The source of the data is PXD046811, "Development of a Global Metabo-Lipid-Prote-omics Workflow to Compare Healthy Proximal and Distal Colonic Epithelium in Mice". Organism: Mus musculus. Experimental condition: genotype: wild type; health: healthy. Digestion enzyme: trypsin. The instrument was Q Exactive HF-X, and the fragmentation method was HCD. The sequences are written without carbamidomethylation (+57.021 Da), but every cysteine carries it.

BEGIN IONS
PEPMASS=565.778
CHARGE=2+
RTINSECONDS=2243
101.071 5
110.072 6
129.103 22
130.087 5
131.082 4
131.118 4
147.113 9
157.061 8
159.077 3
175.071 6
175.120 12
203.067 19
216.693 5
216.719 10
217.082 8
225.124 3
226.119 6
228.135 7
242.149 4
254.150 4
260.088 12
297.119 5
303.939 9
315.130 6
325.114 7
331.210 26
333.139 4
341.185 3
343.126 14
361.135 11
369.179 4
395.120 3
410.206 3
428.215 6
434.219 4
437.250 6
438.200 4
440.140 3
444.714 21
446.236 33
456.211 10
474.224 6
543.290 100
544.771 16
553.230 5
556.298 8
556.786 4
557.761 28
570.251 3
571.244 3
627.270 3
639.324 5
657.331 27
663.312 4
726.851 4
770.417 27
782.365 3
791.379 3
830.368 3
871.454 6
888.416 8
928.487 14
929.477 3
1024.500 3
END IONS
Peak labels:
175.120  y1 +R
331.210  y3 +GV
446.236  y4 +N[Deamidated]
543.290  y5 +P
657.331  y6 +N
770.417  y7 +L
928.487  y9 +GT
203.067  b2 +SD
260.088  b3 +G
361.135  b4 +T
474.224  b5 +L
343.126  b4-H2O
456.211  b5-H2O
570.251  b6-H2O
175.071  a2
333.139  a4
131.082  int GT-CO
159.077  int GT
228.135  int LN
369.179  int PN[Deamidated]GV
Proposed sequence: SDGTLNPN[Deamidated]GVR - 99%
Mods: deamidation on N8; Share of listed intensity explained: 54%; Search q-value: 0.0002; Protein match: Acetoacetyl-CoA synthetase (Aacs, Q9D2R0); Location: 540-550; Order not shown by the fragments: S1-D2, G9-V10